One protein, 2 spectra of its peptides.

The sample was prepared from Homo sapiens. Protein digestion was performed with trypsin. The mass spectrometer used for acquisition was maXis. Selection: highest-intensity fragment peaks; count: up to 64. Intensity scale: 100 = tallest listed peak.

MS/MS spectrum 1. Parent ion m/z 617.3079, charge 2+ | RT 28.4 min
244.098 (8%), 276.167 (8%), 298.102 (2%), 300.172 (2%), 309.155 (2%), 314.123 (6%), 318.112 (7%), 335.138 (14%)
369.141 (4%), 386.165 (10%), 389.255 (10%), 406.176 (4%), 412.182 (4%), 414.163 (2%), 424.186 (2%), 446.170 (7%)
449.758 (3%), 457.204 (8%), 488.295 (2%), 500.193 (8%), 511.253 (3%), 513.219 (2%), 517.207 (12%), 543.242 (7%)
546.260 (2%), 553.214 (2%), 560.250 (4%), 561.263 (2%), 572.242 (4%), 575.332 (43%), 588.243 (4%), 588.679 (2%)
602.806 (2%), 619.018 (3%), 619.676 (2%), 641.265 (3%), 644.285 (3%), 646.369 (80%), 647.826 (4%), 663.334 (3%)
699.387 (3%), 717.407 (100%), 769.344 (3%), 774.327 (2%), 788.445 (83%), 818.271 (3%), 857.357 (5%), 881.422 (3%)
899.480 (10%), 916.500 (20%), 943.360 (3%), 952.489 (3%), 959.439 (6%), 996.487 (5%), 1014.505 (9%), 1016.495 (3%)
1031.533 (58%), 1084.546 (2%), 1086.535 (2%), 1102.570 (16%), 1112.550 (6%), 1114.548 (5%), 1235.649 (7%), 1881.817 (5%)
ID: MADQAAAWLTR (confident, 99%)
Ion assignments: y2 at 276.167, y3 at 389.255, y4 at 575.332, y5 at 646.369, y6 at 717.407, y7 at 788.445, y8 at 916.500, y9 at 1031.533, y10 at 1102.570, b3 at 318.112, b4 at 446.170, b5 at 517.207, b6 at 588.243, y6-H2O at 699.387, y8-NH3 at 899.480, y9-NH3 at 1014.505, y10-H2O at 1084.546, b7-H2O at 641.265, a6 at 560.250, internal-WL at 300.172, internal-ADQA at 386.165

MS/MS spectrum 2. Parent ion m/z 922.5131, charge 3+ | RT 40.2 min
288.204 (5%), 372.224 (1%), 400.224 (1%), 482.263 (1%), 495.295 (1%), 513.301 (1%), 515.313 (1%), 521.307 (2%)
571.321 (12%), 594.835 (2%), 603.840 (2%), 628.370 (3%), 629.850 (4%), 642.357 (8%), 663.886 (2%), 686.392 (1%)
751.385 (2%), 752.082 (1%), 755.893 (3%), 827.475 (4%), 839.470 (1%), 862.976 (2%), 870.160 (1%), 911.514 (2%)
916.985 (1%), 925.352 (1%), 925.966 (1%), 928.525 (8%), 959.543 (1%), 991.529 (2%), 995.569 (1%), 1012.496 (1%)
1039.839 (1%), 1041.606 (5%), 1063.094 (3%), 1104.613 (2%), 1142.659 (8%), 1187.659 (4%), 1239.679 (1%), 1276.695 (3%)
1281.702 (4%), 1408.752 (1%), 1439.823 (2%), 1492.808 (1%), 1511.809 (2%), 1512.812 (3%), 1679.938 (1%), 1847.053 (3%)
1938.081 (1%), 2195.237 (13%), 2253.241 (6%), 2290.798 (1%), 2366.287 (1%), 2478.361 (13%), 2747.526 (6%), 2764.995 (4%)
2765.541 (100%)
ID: ASAGLLGAHAAAITAYALTLTK[Carbamidomethyl]APADLR (fairly confident, 90%)
Ion assignments: y2 at 288.204, y5 at 571.321, y6 at 642.357, y7 at 827.475, y8 at 928.525, y9 at 1041.606, y9^2 at 521.307, y10 at 1142.659, y11^2 at 628.370, y12^2 at 663.886, y20^2 at 1063.094, y22 at 2253.241, y23 at 2366.287, b5 at 400.224, b6 at 513.301, b12 at 991.529, b13 at 1104.613, b15 at 1276.695, b17^2 at 755.893, b19^2 at 862.976, b23 at 2195.237, b26 at 2478.361, b26^2 at 1239.679, b6-H2O at 495.295, b14-H2O at 1187.659, b15-H2O^2 at 629.850, b17-H2O at 1492.808, a5 at 372.224, precursor at 2765.541

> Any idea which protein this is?
Complement C4-B (C4B, P0C0L5).